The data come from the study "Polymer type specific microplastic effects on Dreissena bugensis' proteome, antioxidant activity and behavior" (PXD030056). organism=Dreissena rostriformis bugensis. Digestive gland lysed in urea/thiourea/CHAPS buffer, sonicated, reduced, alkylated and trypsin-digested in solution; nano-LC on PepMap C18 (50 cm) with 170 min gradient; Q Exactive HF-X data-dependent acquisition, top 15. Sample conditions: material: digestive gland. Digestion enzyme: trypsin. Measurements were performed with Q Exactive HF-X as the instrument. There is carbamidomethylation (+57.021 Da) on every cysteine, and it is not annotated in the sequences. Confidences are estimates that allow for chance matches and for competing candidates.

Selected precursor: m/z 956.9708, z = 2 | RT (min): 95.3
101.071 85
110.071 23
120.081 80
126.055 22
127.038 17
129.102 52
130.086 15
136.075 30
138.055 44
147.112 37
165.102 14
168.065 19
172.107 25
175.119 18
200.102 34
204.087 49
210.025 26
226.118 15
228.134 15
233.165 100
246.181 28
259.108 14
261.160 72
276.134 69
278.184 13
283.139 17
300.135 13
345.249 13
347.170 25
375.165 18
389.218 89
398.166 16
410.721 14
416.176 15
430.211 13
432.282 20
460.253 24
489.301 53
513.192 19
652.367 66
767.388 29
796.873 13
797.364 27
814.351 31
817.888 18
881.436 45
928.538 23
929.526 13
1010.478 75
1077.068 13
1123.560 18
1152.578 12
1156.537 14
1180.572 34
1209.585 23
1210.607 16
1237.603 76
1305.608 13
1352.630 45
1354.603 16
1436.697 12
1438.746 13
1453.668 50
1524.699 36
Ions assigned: {"101.071": "immonium Q", "120.081": "immonium F", "129.102": "y1-18", "130.086": "y1-17", "136.075": "immonium Y", "147.112": "y1", "172.107": "internal QA-28", "200.102": "internal QA", "228.134": "internal GGI", "233.165": "a2", "246.181": "y2", "261.160": "b2", "276.134": "internal FQ", "345.249": "y3", "347.170": "internal FQA", "389.218": "b3", "416.176": "internal QATD", "432.282": "y4", "460.253": "b4", "489.301": "y5", "652.367": "y6", "767.388": "y7", "817.888": "y16-18^2+", "881.436": "y8", "1010.478": "y9", "1123.560": "y10", "1180.572": "y11", "1237.603": "y12", "1352.630": "y13", "1453.668": "y14", "1524.699": "y15"}
Peptide: IFQATDGGIENDYGSVVK 0.99
Modifications: none
Molecular formula: C84H129N21O30
Error: +2.9 ppm
Intensity explained: 69%
Neutral mass: 1911.927 Da